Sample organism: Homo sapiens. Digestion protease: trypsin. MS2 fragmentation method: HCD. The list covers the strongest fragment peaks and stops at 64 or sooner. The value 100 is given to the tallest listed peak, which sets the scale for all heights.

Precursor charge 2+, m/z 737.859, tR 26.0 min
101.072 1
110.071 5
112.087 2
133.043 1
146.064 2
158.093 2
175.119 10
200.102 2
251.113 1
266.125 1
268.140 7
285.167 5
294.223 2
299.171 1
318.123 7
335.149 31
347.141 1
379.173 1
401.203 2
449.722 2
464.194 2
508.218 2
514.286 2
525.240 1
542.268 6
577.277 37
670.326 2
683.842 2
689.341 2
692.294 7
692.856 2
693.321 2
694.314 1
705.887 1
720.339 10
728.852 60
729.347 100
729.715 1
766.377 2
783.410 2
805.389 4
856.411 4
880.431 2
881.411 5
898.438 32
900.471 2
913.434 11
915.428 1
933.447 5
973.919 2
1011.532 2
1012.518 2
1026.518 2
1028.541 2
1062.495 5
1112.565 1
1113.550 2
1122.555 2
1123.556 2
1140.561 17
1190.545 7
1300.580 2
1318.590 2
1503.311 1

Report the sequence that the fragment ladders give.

The 2+ precursor ion, m/z 737.859, has neutral mass 1473.703 Da.

y ladder, starting at 19.018 for water plus a proton, read from the C-terminus:
y1 175.119: +156.101 = R
y2 335.149: +160.030 = C(+57.02)
y3 464.194: +129.045 = E
y4 577.277: +113.083 = L/I
y6 805.389: +228.112 = a mass that would fit D + L/I, or E + V, or M + P
y7 933.447: +128.058 = Q
y8 1062.495: +129.048 = E
y9 1190.545: +128.050 = Q
What is left from the last y ion to MH+: 284.17 = a mass that would fit Q + R

b-ion series, N-terminus onward, starting at 1.007 (a proton):
b2 285.167: +284.160 = a mass that would fit Q + R
b4 542.268: +257.101 = a mass that would fit A + W, or C(+57.02) + P, or E + Q
b5 670.326: +128.058 = Q
b6 783.410: +113.084 = L/I
b7 898.438: +115.028 = D
b8 1011.532: +113.094 = L/I
b9 1140.561: +129.029 = E
Step from the last b ion to MH+ less water: 316.14 = a mass that would fit C(+57.02) + R

That gives [284.160]QEQLDLEC(cam)R; these steps do not settle the rest. L = Leu or Ile.

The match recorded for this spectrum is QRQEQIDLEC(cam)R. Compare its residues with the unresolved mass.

QR accounts for the 284.160 gap (calc. 284.160).
Peptide mass: 1473.699 Da (calculated).

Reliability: 0.99
Marked peaks: 729.347 precursor-NH3^2+; 728.852 precursor-H2O^2+; 577.277 y4; 898.438 b7; 335.149 y2; 1140.561 b9; 175.119 y1; 1190.545 y9; 268.140 b2-NH3; 318.123 y2-NH3; 542.268 b4; 933.447 y7; 881.411 b7-NH3; 1062.495 y8; 285.167 b2; 805.389 y6; 1011.532 b8; 880.431 b7-H2O; 783.410 b6; 112.087 immonium R-NH3; 449.722 b7^2+; 464.194 y3; 670.326 b5; 1123.556 b9-H2O M+1; 158.093 y1-NH3; 1122.555 b9-H2O; 766.377 b6-NH3; 915.428 y7-H2O; 1112.565 a9; 525.240 b4-NH3; 101.072 a1; 133.043 immonium C(cam)